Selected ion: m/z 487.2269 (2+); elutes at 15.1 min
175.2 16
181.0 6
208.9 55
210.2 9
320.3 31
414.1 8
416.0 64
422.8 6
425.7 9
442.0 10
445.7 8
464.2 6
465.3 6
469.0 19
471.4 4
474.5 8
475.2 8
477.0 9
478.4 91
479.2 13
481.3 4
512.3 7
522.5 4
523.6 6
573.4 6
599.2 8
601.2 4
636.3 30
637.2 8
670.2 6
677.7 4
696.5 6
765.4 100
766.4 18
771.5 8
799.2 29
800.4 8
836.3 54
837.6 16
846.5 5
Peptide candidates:
  HAENFAER (prob. 99%)
Modified residues: none; Formula: C41H60N14O14; Error: -2.2 ppm; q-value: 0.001; Source protein: Bacterioferritin (Defa_09500, A0ABQ0E6V6); Species: Desulfovibrio falkowii; Measured neutral mass: 972.439 Da
What each peak is: 765.4 y6 | 478.4 p-H2O++ | 208.9 b2 | 836.3 y7 | 320.3 b3-H2O | 636.3 y5 | 799.2 b7 | 766.4 y6 isotope | 175.2 y1 | 599.2 b5 | 637.2 y5 isotope | 181.0 a2 | 670.2 b6

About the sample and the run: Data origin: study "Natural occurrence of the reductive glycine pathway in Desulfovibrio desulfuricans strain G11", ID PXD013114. The biological source of the sample is Desulfovibrio falkowii. Conditions of this sample: strain: G11 (DSM 7057); material: cells; medium: heterotrophic (acetate/H2/CO2/sulphate); time: late exponential phase. Digestion was done with trypsin. Peptides were fragmented with CID and the spectra were recorded on LTQ Orbitrap. MS2 resolution: low (0.5 m/z tolerance).